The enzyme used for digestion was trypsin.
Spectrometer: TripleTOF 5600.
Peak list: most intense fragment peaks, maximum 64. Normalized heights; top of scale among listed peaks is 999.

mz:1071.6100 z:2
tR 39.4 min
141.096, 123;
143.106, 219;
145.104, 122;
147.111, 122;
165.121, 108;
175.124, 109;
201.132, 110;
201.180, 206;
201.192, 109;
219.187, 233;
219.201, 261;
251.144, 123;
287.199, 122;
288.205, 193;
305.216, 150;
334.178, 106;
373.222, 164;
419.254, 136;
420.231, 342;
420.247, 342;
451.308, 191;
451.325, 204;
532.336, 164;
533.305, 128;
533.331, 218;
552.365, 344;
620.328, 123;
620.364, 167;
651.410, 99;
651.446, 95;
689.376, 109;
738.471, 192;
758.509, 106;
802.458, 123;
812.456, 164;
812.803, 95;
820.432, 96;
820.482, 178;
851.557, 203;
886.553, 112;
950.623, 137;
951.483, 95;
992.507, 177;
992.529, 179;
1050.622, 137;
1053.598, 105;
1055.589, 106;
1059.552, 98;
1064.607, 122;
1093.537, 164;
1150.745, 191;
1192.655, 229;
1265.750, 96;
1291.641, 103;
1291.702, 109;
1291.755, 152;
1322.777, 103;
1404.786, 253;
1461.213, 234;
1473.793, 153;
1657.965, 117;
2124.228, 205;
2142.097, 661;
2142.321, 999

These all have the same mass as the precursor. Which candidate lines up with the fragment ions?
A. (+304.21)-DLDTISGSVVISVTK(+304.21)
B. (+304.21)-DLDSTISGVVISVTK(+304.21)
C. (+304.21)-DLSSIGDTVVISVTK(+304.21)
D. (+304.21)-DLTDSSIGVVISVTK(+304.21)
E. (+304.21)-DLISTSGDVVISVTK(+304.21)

Option C: (+304.21)-DLSSIGDTVVISVTK(+304.21). Matches among the b and y ions: 11 for A, 11 for B, 17 for C, 11 for D and 11 for E.

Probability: 99%
Annotated peaks: 451.325 (y1), 552.365 (y2), 651.446 (y3), 738.471 (y4), 851.557 (y5), 950.623 (y6), 1150.745 (y8), 1265.750 (y9), 1322.777 (y10), 420.247 (b1), 533.331 (b2), 620.364 (b3), 820.482 (b5), 992.529 (b7), 1192.655 (b9), 1291.702 (b10), 1404.786 (b11), 689.376 (b4-H2O), 802.458 (b5-H2O), 1473.793 (b12-H2O), 305.216 (tag ion)